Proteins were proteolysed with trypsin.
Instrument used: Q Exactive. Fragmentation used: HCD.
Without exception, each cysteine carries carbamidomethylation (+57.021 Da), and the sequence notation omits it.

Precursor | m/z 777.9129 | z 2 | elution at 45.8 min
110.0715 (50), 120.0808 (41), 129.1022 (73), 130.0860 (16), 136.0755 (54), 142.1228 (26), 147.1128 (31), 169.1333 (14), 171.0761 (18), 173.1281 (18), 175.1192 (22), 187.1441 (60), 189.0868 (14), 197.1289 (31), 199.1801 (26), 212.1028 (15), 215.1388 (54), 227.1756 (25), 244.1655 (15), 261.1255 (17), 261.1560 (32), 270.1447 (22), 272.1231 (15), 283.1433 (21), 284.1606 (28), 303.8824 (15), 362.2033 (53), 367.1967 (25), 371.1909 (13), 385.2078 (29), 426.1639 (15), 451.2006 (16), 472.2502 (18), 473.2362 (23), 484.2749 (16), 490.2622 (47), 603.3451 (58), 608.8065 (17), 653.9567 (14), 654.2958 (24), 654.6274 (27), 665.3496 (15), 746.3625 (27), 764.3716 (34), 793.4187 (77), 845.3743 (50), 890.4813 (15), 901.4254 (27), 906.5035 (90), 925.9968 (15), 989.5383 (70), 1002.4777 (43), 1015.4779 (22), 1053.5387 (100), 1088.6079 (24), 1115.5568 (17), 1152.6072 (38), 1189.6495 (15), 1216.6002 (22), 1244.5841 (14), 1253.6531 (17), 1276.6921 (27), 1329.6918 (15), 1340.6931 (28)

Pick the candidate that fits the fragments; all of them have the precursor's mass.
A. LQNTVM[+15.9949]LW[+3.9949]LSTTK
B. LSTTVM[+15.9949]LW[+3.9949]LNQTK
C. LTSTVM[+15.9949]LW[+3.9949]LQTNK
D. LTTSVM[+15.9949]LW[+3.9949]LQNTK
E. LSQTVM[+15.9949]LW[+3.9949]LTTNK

Option: C; peptide: LTSTVM[+15.9949]LW[+3.9949]LQTNK.

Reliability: highly likely
Ions assigned: 1053.5387 -> y8, 906.5035 -> y7, 793.4187 -> y6, 129.1022 -> y1-H2O, 989.5383 -> y8-CH4SO, 187.1441 -> a2, 603.3451 -> y5, 215.1388 -> b2, 362.2033 -> y3, 490.2622 -> y4, 1152.6072 -> y9, 261.1560 -> y2, 197.1289 -> b2-H2O, 147.1128 -> y1, 385.2078 -> b4-H2O, 1340.6931 -> y11, 284.1606 -> b3-H2O, 1276.6921 -> y11-CH4SO, 1088.6079 -> y9-CH4SO, 473.2362 -> y4-NH3, 472.2502 -> y4-H2O, 171.0761 -> internal TS-H2O, 261.1255 -> internal M[+15.9949]L, 1253.6531 -> y10, 484.2749 -> b5-H2O, 451.2006 -> internal M[+15.9949]LW[+3.9949], 130.0860 -> y1-NH3, 1189.6495 -> y10-CH4SO, 189.0868 -> internal TS